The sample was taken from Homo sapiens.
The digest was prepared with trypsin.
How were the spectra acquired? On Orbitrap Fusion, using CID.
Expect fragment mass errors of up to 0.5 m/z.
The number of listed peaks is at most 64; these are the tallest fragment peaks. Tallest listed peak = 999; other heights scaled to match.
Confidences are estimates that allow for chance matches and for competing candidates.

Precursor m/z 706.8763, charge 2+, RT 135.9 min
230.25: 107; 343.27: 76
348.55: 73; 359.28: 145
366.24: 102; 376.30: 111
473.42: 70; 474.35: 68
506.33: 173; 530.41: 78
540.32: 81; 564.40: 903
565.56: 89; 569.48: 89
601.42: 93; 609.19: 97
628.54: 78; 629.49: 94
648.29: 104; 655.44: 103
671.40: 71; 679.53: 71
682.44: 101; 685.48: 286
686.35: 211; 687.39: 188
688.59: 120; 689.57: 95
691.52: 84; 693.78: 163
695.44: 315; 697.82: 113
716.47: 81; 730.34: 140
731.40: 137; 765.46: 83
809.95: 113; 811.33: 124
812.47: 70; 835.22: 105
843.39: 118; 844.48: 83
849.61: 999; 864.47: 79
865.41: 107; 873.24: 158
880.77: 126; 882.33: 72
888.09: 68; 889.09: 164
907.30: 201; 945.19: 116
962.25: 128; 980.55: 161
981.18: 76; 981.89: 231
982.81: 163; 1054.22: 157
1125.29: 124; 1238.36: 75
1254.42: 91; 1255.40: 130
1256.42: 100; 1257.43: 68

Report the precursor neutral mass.
Neutral mass: 1411.738 Da; formula: (m/z − 1.00728) × 2.

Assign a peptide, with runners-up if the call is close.
1. [TMT6plex]-EFPMDLYIR, probability 99%

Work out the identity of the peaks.
564.40: y4
679.53: y5 +D
907.30: y7 +PM
359.28: b1 +[TMT6plex]-E
506.33: b2 +F
849.61: b5 +PMD
962.25: b6 +L
1238.36: b8 +YI
697.82: parent-H2O 2+
565.56: y4 iso1

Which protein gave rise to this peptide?
Armadillo-like helical domain-containing protein 3 (ARMH3, Q5T2E6), residues 462 to 470.